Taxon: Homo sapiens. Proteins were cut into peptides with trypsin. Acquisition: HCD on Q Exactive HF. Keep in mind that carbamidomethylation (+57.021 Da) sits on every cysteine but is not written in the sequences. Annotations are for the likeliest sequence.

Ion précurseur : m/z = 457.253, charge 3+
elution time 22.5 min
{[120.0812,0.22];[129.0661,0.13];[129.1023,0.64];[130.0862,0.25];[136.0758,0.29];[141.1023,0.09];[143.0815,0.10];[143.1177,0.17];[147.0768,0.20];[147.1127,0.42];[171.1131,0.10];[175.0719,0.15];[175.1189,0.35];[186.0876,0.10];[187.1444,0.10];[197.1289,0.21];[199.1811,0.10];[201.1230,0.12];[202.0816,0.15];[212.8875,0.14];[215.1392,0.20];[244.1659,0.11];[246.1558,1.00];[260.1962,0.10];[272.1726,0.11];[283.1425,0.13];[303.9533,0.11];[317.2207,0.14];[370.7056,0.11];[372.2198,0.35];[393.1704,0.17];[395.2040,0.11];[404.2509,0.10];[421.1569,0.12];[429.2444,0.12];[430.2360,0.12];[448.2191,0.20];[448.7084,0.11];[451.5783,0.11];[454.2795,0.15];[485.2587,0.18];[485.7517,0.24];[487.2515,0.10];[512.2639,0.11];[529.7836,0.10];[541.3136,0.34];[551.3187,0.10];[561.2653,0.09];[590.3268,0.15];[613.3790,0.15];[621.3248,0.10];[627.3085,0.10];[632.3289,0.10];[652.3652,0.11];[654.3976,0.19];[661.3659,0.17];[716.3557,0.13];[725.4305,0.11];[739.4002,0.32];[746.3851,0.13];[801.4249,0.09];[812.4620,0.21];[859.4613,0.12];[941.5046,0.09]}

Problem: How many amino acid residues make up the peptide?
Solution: Residues: 13.

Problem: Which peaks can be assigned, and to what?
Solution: y(1) = 147.1127, y(2) = 260.1962, y(3) = 317.2207, y(4) = 454.2795, y(5) = 541.3136, y(6) = 654.3976, y(7) = 725.4305, y(8) = 812.4620, y(9) = 941.5046, y(12)++ = 621.3248, b(4) = 429.2444, b(7) = 716.3557, y(1)-H2O = 129.1023, y(1)-NH3 = 130.0862, b(6)-H2O = 627.3085, precursor-NH3+++ = 451.5783, int(LSHG) = 395.2040

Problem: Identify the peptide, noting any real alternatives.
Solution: KSNVESALSHGLK
Assignment confidence: confident

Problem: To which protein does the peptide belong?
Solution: Nucleolar protein 8 (NOL8, Q76FK4), residues 431 to 443.

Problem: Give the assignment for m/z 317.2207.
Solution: The identity of the m/z 317.2207 peak is y(3): the last 3 residues (GLK), charge 1+.